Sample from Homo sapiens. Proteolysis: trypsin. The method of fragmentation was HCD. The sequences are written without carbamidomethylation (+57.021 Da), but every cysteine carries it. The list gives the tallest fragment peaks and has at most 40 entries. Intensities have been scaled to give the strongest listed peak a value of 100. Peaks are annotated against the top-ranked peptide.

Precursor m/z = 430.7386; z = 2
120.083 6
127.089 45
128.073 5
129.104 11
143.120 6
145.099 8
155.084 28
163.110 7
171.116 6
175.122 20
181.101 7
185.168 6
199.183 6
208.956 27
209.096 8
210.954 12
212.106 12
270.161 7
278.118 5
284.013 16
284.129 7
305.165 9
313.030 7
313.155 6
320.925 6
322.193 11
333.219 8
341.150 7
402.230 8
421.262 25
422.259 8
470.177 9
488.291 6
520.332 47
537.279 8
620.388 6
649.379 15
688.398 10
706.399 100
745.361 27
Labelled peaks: 706.399 [y6], 520.332 [y4], 127.089 [a2], 155.084 [b2], 421.262 [y3], 175.122 [y1], 649.379 [y5], 212.106 [b3], 322.193 [y2], 305.165 [y2-NH3], 402.230 [y7++], 341.150 [b4], 284.129 [int. PGE], 120.083 [imm. F], 313.155 [a4]
Peptide: GPGEVVFR
Confidence in the match: very strong, 99%
Alternative assignments: none in contention
Mods: none | Molecular formula: C39H61N11O11 | Monoisotopic mass: 859.4552 Da | Precursor mass error: +8.6 ppm | Cleavages seen: 7 of 7 | Protein: Ecto-ADP-ribosyltransferase 5 (ART5, Q96L15)